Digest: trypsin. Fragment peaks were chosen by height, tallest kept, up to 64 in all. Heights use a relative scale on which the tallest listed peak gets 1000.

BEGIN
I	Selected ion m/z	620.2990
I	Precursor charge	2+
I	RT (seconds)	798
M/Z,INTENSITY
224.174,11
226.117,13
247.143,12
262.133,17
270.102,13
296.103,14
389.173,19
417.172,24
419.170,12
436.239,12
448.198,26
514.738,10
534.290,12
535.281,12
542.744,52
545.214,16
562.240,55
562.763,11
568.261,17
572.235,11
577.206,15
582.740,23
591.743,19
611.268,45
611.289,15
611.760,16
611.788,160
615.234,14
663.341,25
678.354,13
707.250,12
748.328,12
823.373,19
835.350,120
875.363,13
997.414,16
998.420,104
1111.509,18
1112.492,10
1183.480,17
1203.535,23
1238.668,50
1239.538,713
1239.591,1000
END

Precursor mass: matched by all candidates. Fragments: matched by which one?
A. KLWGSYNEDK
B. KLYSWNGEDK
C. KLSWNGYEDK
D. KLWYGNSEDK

It is B, KLYSWNGEDK. Ion matches (b and y): 2 for A, 7 for B, 3 for C and 2 for D.

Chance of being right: 99%
Explained peaks: 262.133 (y2), 448.198 (y4), 562.240 (y5), 748.328 (y6), 835.350 (y7), 998.420 (y8), 1111.509 (y9), 678.354 (b5), 545.214 (y5-17), 224.174 (b2-18), 611.289 (parent-18(2+)), 611.788 (parent-17(2+)), 1239.591 (parent)